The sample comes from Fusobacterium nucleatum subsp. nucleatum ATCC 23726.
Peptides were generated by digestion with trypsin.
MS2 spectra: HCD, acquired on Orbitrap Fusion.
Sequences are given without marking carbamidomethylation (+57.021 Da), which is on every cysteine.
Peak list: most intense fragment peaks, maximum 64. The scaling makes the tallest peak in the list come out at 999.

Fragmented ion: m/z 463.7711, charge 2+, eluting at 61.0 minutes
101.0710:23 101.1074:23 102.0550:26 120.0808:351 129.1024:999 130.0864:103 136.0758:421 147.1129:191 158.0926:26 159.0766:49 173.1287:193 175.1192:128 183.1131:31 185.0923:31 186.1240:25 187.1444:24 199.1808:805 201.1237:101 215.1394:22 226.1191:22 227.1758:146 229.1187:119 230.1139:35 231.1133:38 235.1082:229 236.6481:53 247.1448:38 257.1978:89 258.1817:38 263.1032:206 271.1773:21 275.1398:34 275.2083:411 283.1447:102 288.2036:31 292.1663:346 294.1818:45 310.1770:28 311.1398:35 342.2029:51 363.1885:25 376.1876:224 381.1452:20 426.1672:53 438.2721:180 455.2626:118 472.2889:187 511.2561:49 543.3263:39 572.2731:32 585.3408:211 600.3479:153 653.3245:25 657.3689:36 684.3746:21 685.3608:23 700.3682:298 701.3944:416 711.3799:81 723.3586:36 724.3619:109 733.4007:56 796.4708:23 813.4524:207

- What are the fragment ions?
  147.11 is y1 +K; 275.21 is y2 +K; 438.27 is y3 +Y; 585.34 is y4 +F; 700.37 is y5 +D; 813.45 is y6 +L; 227.18 is b2 +IL; 342.20 is b3 +D; 129.10 is y1-H2O; 130.09 is y1-NH3; 257.20 is y2-H2O; 258.18 is y2-NH3; 199.18 is a2; 455.26 is parent-NH3²⁺; 201.12 is LD-CO internal; 229.12 is LD internal; 235.11 is DF-CO internal; 263.10 is DF internal; 283.14 is FY-CO internal; 292.17 is YK internal; 311.14 is FY internal; 376.19 is LDF internal; 426.17 is DFY internal; 101.11 is imm. K; 120.08 is imm. F; 136.08 is imm. Y

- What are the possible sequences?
  ILDFYKK [firm]

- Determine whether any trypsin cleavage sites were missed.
  1, located after K6.

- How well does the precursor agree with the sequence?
  m/z calculated: 463.7709. Resulting error: +0.4 ppm.

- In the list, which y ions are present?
  y1, y2, y3, y4, y5 and y6.